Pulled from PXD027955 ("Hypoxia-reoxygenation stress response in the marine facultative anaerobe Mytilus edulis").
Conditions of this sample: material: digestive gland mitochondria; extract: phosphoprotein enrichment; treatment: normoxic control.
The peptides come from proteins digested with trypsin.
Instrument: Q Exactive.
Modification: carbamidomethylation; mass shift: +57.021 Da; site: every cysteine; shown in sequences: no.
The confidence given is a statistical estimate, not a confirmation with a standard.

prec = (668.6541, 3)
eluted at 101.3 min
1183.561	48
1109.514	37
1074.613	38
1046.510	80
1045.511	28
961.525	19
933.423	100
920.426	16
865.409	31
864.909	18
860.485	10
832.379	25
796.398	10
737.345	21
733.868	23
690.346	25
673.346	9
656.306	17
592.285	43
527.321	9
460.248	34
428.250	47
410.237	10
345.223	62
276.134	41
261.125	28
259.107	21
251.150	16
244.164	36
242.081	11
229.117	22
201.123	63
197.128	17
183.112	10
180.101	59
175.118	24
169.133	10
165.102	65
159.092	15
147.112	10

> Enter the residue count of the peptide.
It has 17 residues.

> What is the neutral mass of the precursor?
(m/z − 1.00728) × 3 = 2002.940 Da.

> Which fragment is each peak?
| m/z | ion |
|---|---|
| 933.42 | y8 |
| 1046.51 | y9 |
| 345.22 | y3 |
| 1183.56 | y10 |
| 592.29 | y10 2+ |
| 276.13 | b2 |
| 460.25 | y4 |
| 865.41 | y15 2+ M+1 |
| 690.35 | y12 2+ |
| 832.38 | y7 |
| 175.12 | y1 |
| 733.87 | y13 2+ |
| 259.11 | b2-NH3 |
| 864.91 | y15 2+ |
| 197.13 | int. PV |
| 251.15 | int. HL |
| 920.43 | y16-NH3 2+ |
| 169.13 | int. PV-CO |

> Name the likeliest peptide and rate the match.
FQFDSPVHLTQEDDGLR
Certainty: firm, 99%

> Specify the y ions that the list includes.
y1, y3, y4, y7, y8, y9, y10, y12, y13 and y15.